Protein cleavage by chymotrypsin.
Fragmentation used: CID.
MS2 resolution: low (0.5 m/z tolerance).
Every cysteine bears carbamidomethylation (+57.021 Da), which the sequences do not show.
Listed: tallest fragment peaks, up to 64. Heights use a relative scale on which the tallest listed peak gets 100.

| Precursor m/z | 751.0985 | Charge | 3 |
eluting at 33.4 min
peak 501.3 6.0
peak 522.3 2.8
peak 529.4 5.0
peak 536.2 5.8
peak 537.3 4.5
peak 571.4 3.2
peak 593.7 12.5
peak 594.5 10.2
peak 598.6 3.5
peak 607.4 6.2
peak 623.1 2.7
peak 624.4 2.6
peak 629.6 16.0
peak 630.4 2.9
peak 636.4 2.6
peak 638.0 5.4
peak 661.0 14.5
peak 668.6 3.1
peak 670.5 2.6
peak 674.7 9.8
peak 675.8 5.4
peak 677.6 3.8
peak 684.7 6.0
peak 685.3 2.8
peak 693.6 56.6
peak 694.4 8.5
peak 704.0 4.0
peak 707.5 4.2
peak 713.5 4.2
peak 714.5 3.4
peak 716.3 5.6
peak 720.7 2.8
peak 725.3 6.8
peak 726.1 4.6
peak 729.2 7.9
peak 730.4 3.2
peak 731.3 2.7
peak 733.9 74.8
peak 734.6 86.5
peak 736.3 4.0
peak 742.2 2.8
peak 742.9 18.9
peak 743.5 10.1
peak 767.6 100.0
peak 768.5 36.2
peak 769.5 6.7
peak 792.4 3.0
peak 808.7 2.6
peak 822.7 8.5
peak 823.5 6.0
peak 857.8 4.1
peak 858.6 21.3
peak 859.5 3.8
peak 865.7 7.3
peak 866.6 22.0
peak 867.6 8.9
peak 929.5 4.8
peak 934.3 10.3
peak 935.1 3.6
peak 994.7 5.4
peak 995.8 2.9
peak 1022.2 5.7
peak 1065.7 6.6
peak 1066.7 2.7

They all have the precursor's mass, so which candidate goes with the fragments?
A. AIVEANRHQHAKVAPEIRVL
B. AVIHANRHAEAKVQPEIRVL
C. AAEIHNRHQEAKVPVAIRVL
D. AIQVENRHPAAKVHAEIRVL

Answer C: AAEIHNRHQEAKVPVAIRVL. Matched b and y ions by option: 3 for A, 3 for B, 19 for C and 4 for D.

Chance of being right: 0.99
Annotation:
571.4: y5
670.5: y6
767.6: y7
866.6: y8
994.7: y9
1065.7: y10
934.3: y16++
661.0: y17+++
522.3: b5
636.4: b6
792.4: b7
929.5: b8
593.7: b10++
629.6: b11++
693.6: b12++
742.9: b13++
674.7: b18+++
733.9: b13-H2O++
768.5: y7 isotope
867.6: y8 isotope
995.8: y9 isotope
1066.7: y10 isotope